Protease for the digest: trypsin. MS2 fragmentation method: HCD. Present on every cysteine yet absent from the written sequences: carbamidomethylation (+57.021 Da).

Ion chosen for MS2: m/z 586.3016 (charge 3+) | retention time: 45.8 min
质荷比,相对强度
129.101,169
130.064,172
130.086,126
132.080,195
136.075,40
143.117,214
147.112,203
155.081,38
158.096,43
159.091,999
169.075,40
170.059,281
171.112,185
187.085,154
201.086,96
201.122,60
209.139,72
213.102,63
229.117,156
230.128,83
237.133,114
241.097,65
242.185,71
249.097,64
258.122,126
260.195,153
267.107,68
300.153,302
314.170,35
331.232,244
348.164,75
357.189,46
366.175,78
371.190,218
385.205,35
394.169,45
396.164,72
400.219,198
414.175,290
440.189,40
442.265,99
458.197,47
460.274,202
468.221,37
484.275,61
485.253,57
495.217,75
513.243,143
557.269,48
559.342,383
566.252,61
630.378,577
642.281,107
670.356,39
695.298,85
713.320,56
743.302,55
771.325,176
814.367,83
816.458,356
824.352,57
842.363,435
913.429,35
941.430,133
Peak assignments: 147.11 = y1 +K | 260.20 = y2 +L | 331.23 = y3 +A | 460.27 = y4 +E | 559.34 = y5 +V | 630.38 = y6 +A | 816.46 = y7 +W | 414.18 = b3 +FEH | 513.24 = b4 +V | 642.28 = b5 +E | 771.33 = b6 +E | 842.36 = b7 +A | 941.43 = b8 +V | 129.10 = y1-H2O | 130.09 = y1-NH3 | 242.19 = y2-H2O | 442.27 = y4-H2O | 400.22 = y7-NH3^2+ | 396.16 = b3-H2O | 824.35 = b7-H2O | 814.37 = a7 | 143.12 = int. AV-CO | 171.11 = int. AV | 201.09 = int. EA | 201.12 = int. VE-CO | 209.14 = int. HV-CO | 229.12 = int. VE | 230.13 = int. WA-CO | 237.13 = int. HV | 249.10 = int. EH-H2O | 258.12 = int. WA | 267.11 = int. EH | 300.15 = int. EAV | 314.17 = int. EAL | 348.16 = int. EHV-H2O | 357.19 = int. AVW | 366.18 = int. EHV | 371.19 = int. AVEA | 495.22 = int. EHVE | 159.09 = imm. W
Rank 1: FEHVEEAVWAVEALK [near certain]
Molecular formula: C82H121N19O24 | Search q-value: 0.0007